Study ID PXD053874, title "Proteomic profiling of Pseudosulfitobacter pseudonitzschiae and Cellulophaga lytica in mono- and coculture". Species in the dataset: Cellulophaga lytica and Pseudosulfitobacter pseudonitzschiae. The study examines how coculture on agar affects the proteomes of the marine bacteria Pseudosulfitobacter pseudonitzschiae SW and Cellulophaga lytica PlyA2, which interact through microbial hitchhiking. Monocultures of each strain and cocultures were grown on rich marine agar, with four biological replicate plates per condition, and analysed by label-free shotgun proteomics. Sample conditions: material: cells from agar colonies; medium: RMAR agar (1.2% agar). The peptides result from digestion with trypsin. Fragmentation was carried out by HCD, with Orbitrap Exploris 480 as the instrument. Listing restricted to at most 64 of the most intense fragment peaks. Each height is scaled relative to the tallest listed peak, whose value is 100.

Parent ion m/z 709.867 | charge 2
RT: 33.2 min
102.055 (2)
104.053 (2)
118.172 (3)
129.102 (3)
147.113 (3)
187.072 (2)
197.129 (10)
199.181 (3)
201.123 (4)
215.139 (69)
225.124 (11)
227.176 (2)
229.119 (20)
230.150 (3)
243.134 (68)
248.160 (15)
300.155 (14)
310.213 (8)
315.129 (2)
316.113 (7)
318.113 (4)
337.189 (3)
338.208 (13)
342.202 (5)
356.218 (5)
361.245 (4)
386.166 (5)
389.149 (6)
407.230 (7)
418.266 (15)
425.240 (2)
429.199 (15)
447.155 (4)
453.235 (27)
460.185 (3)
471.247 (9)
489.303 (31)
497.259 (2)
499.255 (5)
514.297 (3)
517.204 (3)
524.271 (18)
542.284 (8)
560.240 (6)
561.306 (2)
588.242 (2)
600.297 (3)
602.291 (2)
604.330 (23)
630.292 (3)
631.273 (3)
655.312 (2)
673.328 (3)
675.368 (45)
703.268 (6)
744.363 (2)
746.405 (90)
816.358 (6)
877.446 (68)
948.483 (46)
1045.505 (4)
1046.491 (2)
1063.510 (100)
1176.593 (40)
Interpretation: ELIDAMAADAGITK (high, 99%)
Measured neutral mass: 1417.719 Da
Specificity: one end was not made by the enzyme
Order not shown by the fragments: E1-L2
Matched peaks: {"102.06": "a1", "104.05": "imm. M", "129.10": "y1-H2O", "147.11": "y1", "187.07": "int DA", "199.18": "int LI-CO", "201.12": "int ID-CO", "215.14": "a2", "225.12": "b2-H2O", "227.18": "int LI", "229.12": "int ID", "230.15": "y2-H2O", "243.13": "b2", "248.16": "y2", "300.16": "int IDA", "315.13": "int ADAG", "318.11": "int DAM", "338.21": "b3-H2O", "342.20": "int LID", "356.22": "b3", "361.25": "y3", "389.15": "int DAMA", "418.27": "y4", "453.24": "b4-H2O", "471.25": "b4", "489.30": "y5", "524.27": "b5-H2O", "542.28": "b5", "604.33": "y6", "655.31": "b6-H2O", "673.33": "b6", "675.37": "y7", "744.36": "b7", "746.41": "y8", "877.45": "y9", "948.48": "y10", "1045.51": "y11-H2O", "1046.49": "y11-NH3", "1063.51": "y11", "1176.59": "y12"}